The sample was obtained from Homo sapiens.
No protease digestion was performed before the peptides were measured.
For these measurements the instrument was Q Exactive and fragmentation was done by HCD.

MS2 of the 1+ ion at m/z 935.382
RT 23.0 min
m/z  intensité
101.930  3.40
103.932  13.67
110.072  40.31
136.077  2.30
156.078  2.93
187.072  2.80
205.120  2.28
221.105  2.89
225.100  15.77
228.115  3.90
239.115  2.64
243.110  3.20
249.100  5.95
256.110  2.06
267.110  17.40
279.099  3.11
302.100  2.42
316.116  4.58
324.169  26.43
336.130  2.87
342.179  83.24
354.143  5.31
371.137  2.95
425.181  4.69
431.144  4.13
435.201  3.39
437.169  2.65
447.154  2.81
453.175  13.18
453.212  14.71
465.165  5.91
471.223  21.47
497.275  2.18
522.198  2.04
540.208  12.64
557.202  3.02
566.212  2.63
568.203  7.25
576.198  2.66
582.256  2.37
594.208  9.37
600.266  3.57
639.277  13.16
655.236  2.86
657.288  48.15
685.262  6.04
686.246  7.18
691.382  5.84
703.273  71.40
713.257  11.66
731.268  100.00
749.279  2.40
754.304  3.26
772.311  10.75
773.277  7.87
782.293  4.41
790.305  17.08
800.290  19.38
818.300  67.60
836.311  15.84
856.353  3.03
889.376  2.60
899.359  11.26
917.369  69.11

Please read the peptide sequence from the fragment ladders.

The precursor sits at m/z 935.382 with charge 1+, so the neutral mass is 934.375 Da.

Start at 19.018 (water plus a proton) and follow the y series from the C-terminus:
y2 205.120: +186.102 = a gap that fits S + V (order open)
y3 342.179: +137.059 = H
y4 471.223: +129.044 = E
y5 600.266: +129.043 = E
y6 657.288: +57.022 = G
y7 772.311: +115.023 = D
Step from the last y ion to MH+: 163.07 = Y

b ladder from the N-terminus, baseline proton = 1.007:
b2 279.099: +278.092 = a gap that fits D + Y, or F + M, or M + M(+15.99) (order open)
b 465.165: +186.066 = a gap that fits W, or A + D, or E + G (order open)
b 594.208: +129.043 = E
b 731.268: +137.060 = H
b 818.300: +87.032 = S
From the final b ion to the whole peptide (MH+ minus water): 99.07 = V

YDGEEHSV is the matched peptide, and its calculated mass is 934.367 Da.

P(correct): 99%
Fragment matches: 205.120: y(2); 342.179: y(3); 471.223: y(4); 600.266: y(5); 657.288: y(6); 772.311: y(7); 279.099: b(2); 465.165: b(4); 594.208: b(5); 731.268: b(6); 818.300: b(7); 324.169: y(3)-H2O; 453.212: y(4)-H2O; 582.256: y(5)-H2O; 639.277: y(6)-H2O; 754.304: y(7)-H2O; 447.154: b(4)-H2O; 576.198: b(5)-H2O; 713.257: b(6)-H2O; 800.290: b(7)-H2O; 437.169: a(4); 566.212: a(5); 703.273: a(6); 790.305: a(7); 917.369: p-H2O; 187.072: GE internal; 225.100: HS internal; 239.115: EH-CO internal; 249.100: EH-H2O internal; 267.110: EH internal; 302.100: DGE internal; 316.116: GEE internal; 336.130: EHS-H2O internal; 354.143: EHS internal; 431.144: DGEE internal; 453.175: GEEH internal; 110.072: imm H; 136.077: imm Y